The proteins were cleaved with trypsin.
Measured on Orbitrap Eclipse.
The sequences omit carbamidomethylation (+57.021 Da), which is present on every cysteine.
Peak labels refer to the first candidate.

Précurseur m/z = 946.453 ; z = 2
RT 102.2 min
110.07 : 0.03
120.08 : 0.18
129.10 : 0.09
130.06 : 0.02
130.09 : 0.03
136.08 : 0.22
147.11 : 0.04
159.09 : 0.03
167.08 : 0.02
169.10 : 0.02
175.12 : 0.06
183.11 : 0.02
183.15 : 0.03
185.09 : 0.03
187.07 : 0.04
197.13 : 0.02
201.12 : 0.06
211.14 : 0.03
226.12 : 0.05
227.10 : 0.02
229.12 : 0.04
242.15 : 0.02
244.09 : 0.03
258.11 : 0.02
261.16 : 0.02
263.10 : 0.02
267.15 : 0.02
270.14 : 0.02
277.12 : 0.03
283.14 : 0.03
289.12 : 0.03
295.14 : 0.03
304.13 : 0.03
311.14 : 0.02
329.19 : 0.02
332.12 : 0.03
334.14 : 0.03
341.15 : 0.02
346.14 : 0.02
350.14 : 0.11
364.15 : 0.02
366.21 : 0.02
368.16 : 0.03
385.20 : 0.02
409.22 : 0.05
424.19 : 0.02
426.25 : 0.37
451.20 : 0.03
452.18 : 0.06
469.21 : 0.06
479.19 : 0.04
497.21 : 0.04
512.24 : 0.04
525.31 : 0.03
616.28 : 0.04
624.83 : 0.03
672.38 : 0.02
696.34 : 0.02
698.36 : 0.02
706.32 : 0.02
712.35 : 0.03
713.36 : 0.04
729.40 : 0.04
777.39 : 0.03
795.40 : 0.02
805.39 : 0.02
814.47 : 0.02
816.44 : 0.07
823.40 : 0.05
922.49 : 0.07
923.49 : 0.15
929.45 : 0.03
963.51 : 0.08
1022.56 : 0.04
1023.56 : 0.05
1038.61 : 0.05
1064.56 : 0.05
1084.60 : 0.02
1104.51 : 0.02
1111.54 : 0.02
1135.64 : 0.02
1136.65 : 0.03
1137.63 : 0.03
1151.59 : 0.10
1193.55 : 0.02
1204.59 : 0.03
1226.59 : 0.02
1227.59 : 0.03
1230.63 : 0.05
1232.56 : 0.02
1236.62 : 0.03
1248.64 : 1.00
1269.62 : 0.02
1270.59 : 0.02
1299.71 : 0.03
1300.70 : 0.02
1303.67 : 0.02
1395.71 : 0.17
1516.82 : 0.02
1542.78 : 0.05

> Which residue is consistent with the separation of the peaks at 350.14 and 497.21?
The interval measures 147.07 and matches phenylalanine (F), residue mass 147.07.

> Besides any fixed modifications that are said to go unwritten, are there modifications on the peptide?
The answer is no.

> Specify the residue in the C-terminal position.
Arginine, written R.

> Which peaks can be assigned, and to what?
ion	m/z
y12+	1248.64
y4+	426.25
Y immonium	136.08
F immonium	120.08
y13+	1395.71
b3+	350.14
y11+	1151.59
y9+	963.51
y8+	816.44
a4+	469.21
y1+	175.12
y4-NH3+	409.22
y10+	1064.56
y14+	1542.78
y12-H2O+	1230.63
b2+	187.07
b4+	497.21
y7+	729.40
b4-H2O+	479.19
b3-H2O+	332.12
y5+	525.31
internal-PS	185.09
internal-YF-CO	283.14
y12++	624.83
internal-GYF	368.16
internal-FF	295.14
y6+	672.38
y13++	698.36
internal-VP	197.13
internal-FF-CO	267.15
internal-YF	311.14
y3+	329.19
internal-PS-H2O	167.08

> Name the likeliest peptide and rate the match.
- EGYFFPSTFSGFVPPGR - 99%

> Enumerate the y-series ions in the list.
y1, y3, y4, y5, y6, y7, y8, y9, y10, y11, y12, y13 and y14.